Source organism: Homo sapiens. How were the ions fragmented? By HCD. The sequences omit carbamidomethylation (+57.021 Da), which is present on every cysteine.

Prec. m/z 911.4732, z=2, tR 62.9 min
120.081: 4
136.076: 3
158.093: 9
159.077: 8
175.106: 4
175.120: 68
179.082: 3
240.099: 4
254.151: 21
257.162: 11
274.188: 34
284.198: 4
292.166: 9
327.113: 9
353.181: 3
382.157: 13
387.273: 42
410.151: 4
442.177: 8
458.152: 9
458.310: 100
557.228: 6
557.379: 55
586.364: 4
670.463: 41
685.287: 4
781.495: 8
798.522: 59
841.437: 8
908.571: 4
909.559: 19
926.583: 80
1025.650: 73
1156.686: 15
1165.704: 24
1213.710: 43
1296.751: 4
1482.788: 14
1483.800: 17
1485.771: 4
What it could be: {"TLCSM(+15.99)GMVQQLVALVR": "secure, 99%"}
Formula: C76H136N22O23S3 | Monoisotopic mass: 1820.9311 Da | Mass error: +0.4 ppm | Cleavages seen: 11 of 15 | Protein's organism: Homo sapiens | Measured neutral mass: 1820.932 Da | Residues whose order the peaks leave open: T1-M5
Peak annotations: 158.093 is y1-NH3; 175.120 is y1; 257.162 is y2-NH3; 274.188 is y2; 284.198 is internal LVA; 387.273 is y3; 458.310 is y4; 557.379 is y5; 670.463 is y6; 781.495 is y7-NH3; 798.522 is y7; 909.559 is y8-NH3; 926.583 is y8; 1025.650 is y9; 1156.686 is y10; 1213.710 is y11; 1296.751 is y12-CH4SO